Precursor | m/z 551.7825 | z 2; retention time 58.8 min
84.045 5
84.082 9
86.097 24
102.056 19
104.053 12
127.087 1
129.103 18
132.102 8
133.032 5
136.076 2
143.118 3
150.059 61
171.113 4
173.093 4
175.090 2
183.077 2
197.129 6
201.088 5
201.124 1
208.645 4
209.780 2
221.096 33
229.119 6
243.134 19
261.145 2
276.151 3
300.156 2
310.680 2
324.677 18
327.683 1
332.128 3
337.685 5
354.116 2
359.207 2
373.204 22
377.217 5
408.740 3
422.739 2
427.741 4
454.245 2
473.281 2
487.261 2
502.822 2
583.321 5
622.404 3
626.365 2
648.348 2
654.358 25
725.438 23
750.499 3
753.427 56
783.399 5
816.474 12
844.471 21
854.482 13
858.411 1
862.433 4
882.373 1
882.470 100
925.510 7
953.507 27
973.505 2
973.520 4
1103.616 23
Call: SPRELAVEAM
Confidence: 99%
Competing matches: nothing close
Precursor error: +1.5 ppm | Explained intensity: 64% | Cleavages seen: 5 of 9 | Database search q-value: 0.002 | Protein: Filamin-binding LIM protein 1 (FBLIM1, Q8WUP2) | Taxon: Homo sapiens
Peak assignments: Imm-E-H2O (84.045), Imm-L/I (86.097), Imm-E (102.056), Imm-M (104.053), AV-CO internal (143.118), y1 (150.059), AV internal (171.113), EA-CO internal (173.093), EA-H2O internal (183.077), EA internal (201.088), VE-CO internal (201.124), y2 (221.096), VE internal (229.119), EL internal (243.134), AVE internal (300.156), b6²⁺ (327.683), y3-H2O (332.128), b7²⁺ (377.217), b5 (583.321), a6 (626.365), b6 (654.358), b7 (753.427), b8 (882.470), a9 (925.510), b9 (953.507)

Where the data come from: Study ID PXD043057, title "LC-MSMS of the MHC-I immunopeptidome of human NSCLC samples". In terms of species, the sample is from Homo sapiens. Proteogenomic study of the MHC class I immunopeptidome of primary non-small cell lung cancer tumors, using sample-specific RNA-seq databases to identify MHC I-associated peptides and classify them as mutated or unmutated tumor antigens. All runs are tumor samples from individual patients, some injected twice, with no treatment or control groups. Sample conditions: material: lung tumor tissue; clinical group: non-small cell lung carcinoma; extract: MHC class I immunoprecipitation (W6/32), eluted peptides. The workflow contained no protease digestion step. Spectra from orbitrap.